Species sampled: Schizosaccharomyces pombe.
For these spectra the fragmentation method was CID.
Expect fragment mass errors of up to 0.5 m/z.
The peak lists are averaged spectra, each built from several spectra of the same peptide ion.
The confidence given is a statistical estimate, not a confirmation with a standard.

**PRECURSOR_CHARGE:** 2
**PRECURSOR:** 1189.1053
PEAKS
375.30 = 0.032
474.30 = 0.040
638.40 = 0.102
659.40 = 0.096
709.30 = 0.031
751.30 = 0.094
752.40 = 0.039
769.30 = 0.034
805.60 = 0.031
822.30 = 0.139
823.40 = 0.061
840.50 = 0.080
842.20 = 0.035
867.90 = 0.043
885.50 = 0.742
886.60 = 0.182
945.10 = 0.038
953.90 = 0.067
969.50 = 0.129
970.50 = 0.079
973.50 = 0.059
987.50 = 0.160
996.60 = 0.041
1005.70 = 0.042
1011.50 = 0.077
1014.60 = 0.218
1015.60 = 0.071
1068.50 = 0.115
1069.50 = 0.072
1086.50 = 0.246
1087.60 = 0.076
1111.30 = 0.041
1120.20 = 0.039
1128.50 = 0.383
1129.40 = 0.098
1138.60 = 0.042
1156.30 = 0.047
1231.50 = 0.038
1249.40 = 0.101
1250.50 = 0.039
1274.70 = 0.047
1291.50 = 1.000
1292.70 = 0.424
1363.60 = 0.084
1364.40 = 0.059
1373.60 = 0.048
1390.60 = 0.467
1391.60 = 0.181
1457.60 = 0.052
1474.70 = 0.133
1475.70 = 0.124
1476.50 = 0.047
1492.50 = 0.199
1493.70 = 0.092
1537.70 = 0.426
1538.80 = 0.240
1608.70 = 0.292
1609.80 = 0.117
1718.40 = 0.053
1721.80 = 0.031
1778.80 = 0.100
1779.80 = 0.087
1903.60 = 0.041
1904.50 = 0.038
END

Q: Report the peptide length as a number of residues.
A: 21 residues in total.

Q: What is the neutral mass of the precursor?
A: 2376.196 Da, calculated as (m/z − 1.00728) × 2.

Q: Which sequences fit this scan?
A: ELIDQGLAFVYNEPEGQVISR, 0.99

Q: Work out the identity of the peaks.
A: {"y11": 1291.50, "y8": 885.50, "y12": 1390.60, "y13": 1537.70, "y11 isotope": 1292.70, "y10": 1128.50, "y14": 1608.70, "b10": 1086.50, "y13 isotope": 1538.80, "y9": 1014.60, "b13": 1492.50, "y8 isotope": 886.60, "y12 isotope": 1391.60, "b9": 987.50, "b8-H2O": 822.30, "b13-H2O": 1474.70, "b9-H2O": 969.50, "y14 isotope": 1609.80, "b10-H2O": 1068.50, "b6-H2O": 638.40, "b11": 1249.40, "y16": 1778.80, "y10 isotope": 1129.40, "y6": 659.40, "b7-H2O": 751.30, "b13 isotope": 1493.70, "y16 isotope": 1779.80, "b12": 1363.60, "b8": 840.50, "y18++": 1011.50, "b10 isotope": 1087.60, "y9 isotope": 1015.60, "y17++": 953.90, "b12 isotope": 1364.40, "y12-NH3": 1373.60, "y9-H2O": 996.60, "y4": 474.30, "b11 isotope": 1250.50, "y17-H2O++": 945.10, "b11-H2O": 1231.50, "b7": 769.30, "y3": 375.30, "y15": 1721.80}

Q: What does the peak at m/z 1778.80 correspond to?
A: At m/z 1778.80 the ion is y16, which denotes the last 16 residues (GLAFVYNEPEGQVISR), charge 1+.

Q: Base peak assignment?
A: m/z 1291.50 is assigned as y11, that is, the last 11 residues (YNEPEGQVISR), charge 1+.

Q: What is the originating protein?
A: Putative leucine--tRNA ligase, cytoplasmic (lrs1, Q10490), residues 521 to 541.

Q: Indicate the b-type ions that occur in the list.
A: b7, b8, b9, b10, b11, b12 and b13.